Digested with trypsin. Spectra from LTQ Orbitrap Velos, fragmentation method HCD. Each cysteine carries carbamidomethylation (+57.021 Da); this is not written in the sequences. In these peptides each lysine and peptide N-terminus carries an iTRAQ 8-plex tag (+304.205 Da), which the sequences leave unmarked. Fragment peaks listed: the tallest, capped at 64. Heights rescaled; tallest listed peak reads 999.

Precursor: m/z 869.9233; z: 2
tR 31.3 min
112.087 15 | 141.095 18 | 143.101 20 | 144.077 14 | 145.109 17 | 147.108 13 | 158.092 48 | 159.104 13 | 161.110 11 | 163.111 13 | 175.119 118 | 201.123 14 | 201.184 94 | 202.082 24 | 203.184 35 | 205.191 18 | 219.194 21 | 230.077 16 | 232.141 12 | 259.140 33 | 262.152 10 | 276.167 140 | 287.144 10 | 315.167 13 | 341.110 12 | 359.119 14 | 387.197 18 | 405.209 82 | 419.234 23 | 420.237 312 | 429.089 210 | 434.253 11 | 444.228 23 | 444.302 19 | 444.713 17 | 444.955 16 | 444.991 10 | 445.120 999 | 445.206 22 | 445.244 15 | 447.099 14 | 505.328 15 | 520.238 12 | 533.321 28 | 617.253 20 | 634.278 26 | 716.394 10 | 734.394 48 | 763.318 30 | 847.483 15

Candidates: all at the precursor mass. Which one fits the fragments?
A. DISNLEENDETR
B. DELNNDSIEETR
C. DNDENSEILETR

Candidate A, DISNLEENDETR.

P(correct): 0.99
Annotation: 175.119 -> y1; 276.167 -> y2; 405.209 -> y3; 520.238 -> y4; 634.278 -> y5; 763.318 -> y6; 420.237 -> b1; 533.321 -> b2; 734.394 -> b4; 847.483 -> b5; 158.092 -> y1-17; 259.140 -> y2-17; 387.197 -> y3-18; 617.253 -> y5-17; 716.394 -> b4-18; 505.328 -> a2; 315.167 -> ISN internal; 341.110 -> END-18 internal; 359.119 -> END internal; 112.087 -> R-17 immonium